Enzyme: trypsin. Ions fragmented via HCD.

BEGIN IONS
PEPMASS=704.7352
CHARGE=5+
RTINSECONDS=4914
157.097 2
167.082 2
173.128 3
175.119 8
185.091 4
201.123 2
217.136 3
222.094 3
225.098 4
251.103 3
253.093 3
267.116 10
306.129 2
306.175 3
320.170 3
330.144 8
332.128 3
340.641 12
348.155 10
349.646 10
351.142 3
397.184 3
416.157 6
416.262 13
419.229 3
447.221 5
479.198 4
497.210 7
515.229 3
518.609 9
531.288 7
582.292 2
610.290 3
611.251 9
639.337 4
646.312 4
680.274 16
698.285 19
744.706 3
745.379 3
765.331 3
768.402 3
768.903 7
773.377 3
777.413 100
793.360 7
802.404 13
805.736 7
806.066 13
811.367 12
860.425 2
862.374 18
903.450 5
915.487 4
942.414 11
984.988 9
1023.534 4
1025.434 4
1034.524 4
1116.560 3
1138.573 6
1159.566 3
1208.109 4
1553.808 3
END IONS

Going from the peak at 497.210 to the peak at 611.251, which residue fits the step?
The step is 114.041; asparagine (N) has residue mass 114.043 and matches it.

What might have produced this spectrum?
HSGSQNSIMYPSYVYHDPRTFHLGVDDIQR, 99%

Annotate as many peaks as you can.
[(157.10, "internal GV"), (167.08, "internal PS-H2O"), (173.13, "internal SI-CO"), (175.12, "y1"), (185.09, "internal PS"), (201.12, "internal SI"), (225.10, "b2"), (251.10, "internal SY"), (253.09, "internal HD"), (306.13, "b6²⁺"), (330.14, "internal YPS-H2O"), (340.64, "b7-H2O²⁺"), (348.16, "internal YPS"), (349.65, "b7²⁺"), (351.14, "b4-H2O"), (397.18, "b8-H2O²⁺"), (416.16, "internal YHD"), (416.26, "y3"), (447.22, "internal PSYV"), (479.20, "b5-H2O"), (497.21, "b5"), (518.61, "y13³⁺"), (531.29, "y4"), (610.29, "internal PSYVY"), (611.25, "b6"), (639.34, "internal PRTFH"), (646.31, "y5"), (680.27, "b7-H2O"), (698.29, "b7"), (745.38, "y6"), (768.40, "y13-H2O²⁺"), (768.90, "y13-NH3²⁺"), (773.38, "y19³⁺"), (777.41, "y13²⁺"), (793.36, "b8-H2O"), (802.40, "y7"), (805.74, "y20³⁺"), (806.07, "y20³⁺ 13C"), (811.37, "b8"), (903.45, "y15²⁺"), (915.49, "y8"), (942.41, "b9"), (984.99, "y16²⁺"), (1034.52, "y17²⁺"), (1159.57, "y19²⁺"), (1208.11, "y20²⁺"), (1553.81, "y13")]